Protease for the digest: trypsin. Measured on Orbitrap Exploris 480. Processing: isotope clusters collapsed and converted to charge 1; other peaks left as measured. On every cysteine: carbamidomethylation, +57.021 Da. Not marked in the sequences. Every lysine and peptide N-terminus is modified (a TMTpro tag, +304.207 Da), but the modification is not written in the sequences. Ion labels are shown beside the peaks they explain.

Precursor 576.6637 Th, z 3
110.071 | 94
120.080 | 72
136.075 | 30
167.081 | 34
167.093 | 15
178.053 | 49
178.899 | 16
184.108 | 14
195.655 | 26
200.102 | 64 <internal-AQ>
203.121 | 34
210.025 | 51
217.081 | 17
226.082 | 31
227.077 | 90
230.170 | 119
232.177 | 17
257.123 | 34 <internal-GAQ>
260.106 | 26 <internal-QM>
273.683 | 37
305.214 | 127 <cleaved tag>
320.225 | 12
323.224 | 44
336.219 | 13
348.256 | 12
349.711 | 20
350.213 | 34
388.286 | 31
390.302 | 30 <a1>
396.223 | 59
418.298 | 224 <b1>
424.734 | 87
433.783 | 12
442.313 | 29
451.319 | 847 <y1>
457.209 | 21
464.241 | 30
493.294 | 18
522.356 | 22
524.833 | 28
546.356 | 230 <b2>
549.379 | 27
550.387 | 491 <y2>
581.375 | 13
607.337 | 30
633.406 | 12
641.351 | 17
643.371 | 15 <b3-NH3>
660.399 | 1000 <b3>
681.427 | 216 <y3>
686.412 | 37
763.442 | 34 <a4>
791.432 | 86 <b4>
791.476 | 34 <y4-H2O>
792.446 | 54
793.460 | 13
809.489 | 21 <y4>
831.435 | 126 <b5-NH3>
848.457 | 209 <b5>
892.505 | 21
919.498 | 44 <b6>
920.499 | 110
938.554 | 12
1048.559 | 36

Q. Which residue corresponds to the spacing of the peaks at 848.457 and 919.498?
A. The residue mass of alanine (A) is 71.037, which matches the gap of 71.041.

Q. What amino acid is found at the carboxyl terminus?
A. That is lysine (K).

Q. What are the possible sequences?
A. LQNMGAQMVK (99%)

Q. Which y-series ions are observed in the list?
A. y1, y2, y3 and y4.

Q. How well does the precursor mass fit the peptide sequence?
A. Calc. m/z 576.6646, error -1.5 ppm.

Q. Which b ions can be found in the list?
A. b1, b2, b3, b4, b5 and b6.

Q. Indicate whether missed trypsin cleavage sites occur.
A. There are none.